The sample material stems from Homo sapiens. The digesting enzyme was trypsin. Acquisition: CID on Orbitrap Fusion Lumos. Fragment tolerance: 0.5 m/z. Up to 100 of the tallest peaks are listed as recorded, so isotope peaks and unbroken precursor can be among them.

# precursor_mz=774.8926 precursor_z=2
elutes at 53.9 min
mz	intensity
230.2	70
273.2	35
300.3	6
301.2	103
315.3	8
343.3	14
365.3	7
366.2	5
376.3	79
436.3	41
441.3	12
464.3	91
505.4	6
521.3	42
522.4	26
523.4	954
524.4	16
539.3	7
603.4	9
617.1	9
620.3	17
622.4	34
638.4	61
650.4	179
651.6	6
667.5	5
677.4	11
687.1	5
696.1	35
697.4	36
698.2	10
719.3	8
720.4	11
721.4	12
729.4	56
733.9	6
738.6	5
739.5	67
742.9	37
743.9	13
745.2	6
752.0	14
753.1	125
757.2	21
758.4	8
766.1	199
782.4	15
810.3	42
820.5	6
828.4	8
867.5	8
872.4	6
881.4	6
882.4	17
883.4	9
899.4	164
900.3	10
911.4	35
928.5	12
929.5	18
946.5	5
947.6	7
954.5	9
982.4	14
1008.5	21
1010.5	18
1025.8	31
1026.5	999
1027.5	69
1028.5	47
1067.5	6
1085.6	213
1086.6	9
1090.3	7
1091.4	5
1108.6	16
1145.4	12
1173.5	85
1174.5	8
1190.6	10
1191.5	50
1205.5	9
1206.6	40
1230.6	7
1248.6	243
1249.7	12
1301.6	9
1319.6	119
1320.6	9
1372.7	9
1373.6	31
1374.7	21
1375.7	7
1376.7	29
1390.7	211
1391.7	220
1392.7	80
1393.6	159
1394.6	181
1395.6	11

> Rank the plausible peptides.
[+229.1629]-AYGEC[+57.0215]TDFK[+229.1629]
Reliability: confident
Other contenders: nothing close

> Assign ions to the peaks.
y1 = 376.3, y2 = 523.4, y3 = 638.4, y4 = 739.5, y5 = 899.4, y7 = 1085.6, y8 = 1248.6, b1 = 301.2, b2 = 464.3, b3 = 521.3, b4 = 650.4, b5 = 810.3, b6 = 911.4, b7 = 1026.5, b8 = 1173.5, b7-18 = 1008.5, a1 = 273.2, a2 = 436.3, a4 = 622.4, precursor-18^2+ = 766.1, y2 13C = 524.4, y5 13C = 900.3, b7 13C = 1027.5, y7 13C = 1086.6, b8 13C = 1174.5, y8 13C = 1249.7

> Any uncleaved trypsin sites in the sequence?
Zero missed sites.